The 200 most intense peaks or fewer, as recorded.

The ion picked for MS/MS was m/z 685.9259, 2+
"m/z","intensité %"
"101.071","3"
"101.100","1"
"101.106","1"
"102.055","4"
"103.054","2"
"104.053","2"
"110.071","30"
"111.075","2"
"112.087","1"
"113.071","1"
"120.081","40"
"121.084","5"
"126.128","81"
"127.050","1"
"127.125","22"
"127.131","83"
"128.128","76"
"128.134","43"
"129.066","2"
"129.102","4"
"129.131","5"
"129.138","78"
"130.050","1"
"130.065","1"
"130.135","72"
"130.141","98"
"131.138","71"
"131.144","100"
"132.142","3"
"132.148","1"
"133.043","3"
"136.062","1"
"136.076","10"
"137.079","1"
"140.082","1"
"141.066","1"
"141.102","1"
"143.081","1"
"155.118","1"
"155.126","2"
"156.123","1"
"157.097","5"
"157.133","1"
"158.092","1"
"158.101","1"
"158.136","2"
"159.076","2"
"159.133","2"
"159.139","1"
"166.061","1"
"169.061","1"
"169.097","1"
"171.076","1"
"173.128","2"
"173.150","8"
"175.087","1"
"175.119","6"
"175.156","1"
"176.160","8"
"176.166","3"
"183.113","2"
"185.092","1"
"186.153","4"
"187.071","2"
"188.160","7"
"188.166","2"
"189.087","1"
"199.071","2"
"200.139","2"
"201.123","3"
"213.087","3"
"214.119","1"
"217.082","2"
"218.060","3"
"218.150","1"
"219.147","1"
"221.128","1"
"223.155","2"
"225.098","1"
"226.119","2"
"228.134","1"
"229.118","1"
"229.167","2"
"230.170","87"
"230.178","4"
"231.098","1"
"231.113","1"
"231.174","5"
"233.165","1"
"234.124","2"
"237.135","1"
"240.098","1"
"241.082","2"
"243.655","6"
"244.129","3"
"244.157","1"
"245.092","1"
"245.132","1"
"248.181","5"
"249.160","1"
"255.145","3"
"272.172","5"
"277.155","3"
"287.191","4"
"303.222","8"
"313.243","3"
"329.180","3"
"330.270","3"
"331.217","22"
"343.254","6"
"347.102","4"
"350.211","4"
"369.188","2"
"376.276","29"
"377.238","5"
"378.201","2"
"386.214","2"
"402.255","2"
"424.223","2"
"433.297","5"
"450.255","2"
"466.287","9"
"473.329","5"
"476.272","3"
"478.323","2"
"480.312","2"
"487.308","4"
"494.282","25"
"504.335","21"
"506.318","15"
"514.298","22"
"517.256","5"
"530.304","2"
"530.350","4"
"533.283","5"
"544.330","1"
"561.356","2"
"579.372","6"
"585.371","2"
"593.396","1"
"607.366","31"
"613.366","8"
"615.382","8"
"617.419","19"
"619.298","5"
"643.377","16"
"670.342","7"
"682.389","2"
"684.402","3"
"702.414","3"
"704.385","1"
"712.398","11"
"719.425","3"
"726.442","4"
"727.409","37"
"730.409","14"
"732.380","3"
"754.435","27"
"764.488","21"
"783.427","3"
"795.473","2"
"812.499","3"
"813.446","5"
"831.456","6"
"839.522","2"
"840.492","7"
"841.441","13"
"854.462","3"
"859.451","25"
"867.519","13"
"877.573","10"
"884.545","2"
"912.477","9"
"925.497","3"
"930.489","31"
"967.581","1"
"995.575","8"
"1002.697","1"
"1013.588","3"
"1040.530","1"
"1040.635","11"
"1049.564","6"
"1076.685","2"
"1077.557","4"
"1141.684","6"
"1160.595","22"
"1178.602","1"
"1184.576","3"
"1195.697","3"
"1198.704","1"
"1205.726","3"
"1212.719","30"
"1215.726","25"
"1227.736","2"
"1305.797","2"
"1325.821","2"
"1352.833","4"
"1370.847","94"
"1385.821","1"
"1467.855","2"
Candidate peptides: {"[TMT6plex]-TYLFLQK[TMT6plex]": "very high, 99%"}
Chemical formula: C61[13C]8H109N11[15N]2O15
Calculated monoisotopic mass: 1369.8375 Da
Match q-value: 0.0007
Source protein: Serpin B13 (SERPINB13, Q9UIV8)
Position in protein: 113-119
Neutral mass: 1369.837 Da
Order taken from the database: none
Ion assignments: 376.28 [y(1)] | 504.34 [y(2)] | 617.42 [y(3)] | 764.49 [y(4)] | 877.57 [y(5)] | 1040.64 [y(6)] | 331.22 [b(1)] | 494.28 [b(2)] | 607.37 [b(3)] | 754.44 [b(4)] | 867.52 [b(5)] | 995.58 [b(6)] | 487.31 [y(2)-NH3] | 476.27 [b(2)-H2O] | 303.22 [a(1)] | 466.29 [a(2)] | 579.37 [a(3)] | 726.44 [a(4)] | 839.52 [a(5)] | 967.58 [a(6)] | 1370.85 [precursor] | 424.22 [YLF internal] | 101.07 [imm Q] | 120.08 [imm F] | 136.08 [imm Y] | 230.17 [tag ion] | 126.13 [reporter ion] | 127.13 [reporter ion] | 127.13 [reporter ion] | 128.13 [reporter ion] | 128.13 [reporter ion] | 129.13 [reporter ion] | 129.14 [reporter ion] | 130.14 [reporter ion] | 130.14 [reporter ion] | 131.14 [reporter ion] | 131.14 [reporter ion] | 121.08 [imm F+i] | 132.14 [reporter ion+i] | 132.15 [reporter ion+i] | 137.08 [imm Y+i]

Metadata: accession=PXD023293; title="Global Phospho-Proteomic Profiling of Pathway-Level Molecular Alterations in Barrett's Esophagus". Organism: Homo sapiens. Experimental condition: material: esophageal biopsy; multiplexed: Barrett's esophagus, paired adjacent normal and non-Barrett's control biopsies. Digestion protease: trypsin. Tandem mass spectra were obtained on Q Exactive HF-X. Fragments with a clear isotope pattern were recalculated as singly charged ions.